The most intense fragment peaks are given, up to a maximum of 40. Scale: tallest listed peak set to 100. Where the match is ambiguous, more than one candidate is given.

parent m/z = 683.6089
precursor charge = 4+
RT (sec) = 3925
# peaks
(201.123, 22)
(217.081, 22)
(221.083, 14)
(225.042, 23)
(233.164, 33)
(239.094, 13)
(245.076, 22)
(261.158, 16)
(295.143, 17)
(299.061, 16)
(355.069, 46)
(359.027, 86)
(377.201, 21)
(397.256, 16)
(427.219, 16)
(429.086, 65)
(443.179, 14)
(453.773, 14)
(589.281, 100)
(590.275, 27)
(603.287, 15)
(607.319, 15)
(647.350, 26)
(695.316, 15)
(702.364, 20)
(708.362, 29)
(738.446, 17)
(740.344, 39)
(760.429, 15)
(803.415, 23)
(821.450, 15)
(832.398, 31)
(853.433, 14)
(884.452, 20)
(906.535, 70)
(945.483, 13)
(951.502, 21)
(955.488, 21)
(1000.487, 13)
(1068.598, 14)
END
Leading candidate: DSPFRHIFWGSGSHTLPALVEHLK [0.90]
Mods: none; Molecular formula: C127H187N35O33; Precursor error: +1.3 ppm; Matched intensity: 23%; Cleavages seen: 7 of 23; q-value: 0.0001
Ion assignments: 397.256 is y3 +HLK, 738.446 is y6 +LVE, 906.535 is y8 +PA, 453.773 is y8(2+), 603.287 is b5, 740.344 is b6 +H, 853.433 is b7 +I, 427.219 is b7(2+), 1000.487 is b8 +F, 647.350 is int(PALVEH)

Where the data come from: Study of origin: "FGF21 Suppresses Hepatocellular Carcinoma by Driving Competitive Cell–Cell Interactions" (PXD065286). Taxon: Canis lupus familiaris. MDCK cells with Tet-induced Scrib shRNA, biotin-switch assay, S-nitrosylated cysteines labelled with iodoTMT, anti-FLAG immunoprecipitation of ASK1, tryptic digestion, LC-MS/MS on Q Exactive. Sample details: strain: MDCK; material: cells; genotype: FLAG-tagged ASK1 stable expression with tetracycline-inducible Scrib shRNA; extract: biotin switch, anti-FLAG immunoprecipitation of ASK1, trypsin digest. Digestion protease: trypsin. MS/MS acquired on Q Exactive.